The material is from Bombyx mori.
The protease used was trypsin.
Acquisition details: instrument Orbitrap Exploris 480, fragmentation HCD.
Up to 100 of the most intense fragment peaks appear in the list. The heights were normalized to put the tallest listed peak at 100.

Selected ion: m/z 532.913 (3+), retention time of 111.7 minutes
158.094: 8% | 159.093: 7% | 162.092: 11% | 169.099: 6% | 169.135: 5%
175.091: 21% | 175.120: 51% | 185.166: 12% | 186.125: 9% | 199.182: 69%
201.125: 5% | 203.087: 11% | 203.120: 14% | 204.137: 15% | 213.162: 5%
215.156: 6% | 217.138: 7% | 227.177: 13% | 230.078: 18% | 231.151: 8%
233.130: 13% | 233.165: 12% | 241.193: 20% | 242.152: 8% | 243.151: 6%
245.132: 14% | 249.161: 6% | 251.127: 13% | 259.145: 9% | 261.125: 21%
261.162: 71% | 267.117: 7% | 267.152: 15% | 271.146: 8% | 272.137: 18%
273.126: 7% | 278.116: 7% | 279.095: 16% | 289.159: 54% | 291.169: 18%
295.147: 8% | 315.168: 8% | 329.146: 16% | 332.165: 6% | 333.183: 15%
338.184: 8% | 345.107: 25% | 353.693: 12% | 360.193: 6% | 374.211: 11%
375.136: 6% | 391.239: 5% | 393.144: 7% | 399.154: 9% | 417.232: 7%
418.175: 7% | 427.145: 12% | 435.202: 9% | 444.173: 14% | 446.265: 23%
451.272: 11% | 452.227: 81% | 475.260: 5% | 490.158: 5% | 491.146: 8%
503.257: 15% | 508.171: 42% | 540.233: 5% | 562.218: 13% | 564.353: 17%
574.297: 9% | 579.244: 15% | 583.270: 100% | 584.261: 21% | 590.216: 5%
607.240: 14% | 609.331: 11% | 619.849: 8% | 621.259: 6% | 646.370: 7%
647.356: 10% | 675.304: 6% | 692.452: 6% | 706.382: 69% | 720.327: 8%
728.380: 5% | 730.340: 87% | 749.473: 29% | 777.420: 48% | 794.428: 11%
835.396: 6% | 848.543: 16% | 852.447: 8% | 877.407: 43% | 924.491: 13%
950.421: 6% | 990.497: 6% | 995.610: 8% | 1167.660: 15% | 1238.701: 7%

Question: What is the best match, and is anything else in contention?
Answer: YDNDVLFFMYNR - firm, 99%

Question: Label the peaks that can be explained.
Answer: 158.094 y1-NH3; 175.120 y1; 272.137 y2-NH3; 329.146 internal NDV; 345.107 internal DND; 375.136 b3-H2O; 393.144 b3; 435.202 y3-NH3; 444.173 internal DNDV; 452.227 y3; 475.260 internal DVLF; 490.158 b4-H2O; 491.146 b4-NH3; 508.171 b4; 579.244 a5; 583.270 y4; 590.216 b5-NH3; 607.240 b5; 720.327 b6; 730.340 y5; 877.407 y6; 990.497 y7

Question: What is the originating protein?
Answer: 30K protein 3 (H9B436), residues 203 to 214; it is shared, with other genes numbering 1.

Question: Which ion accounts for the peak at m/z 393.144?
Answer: Ion: b3. m/z: 393.144. Corresponds to the first 3 residues (YDN), charge 1+.

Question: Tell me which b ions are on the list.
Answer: b3, b4, b5 and b6.

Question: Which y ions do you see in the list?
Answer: y1, y3, y4, y5, y6 and y7.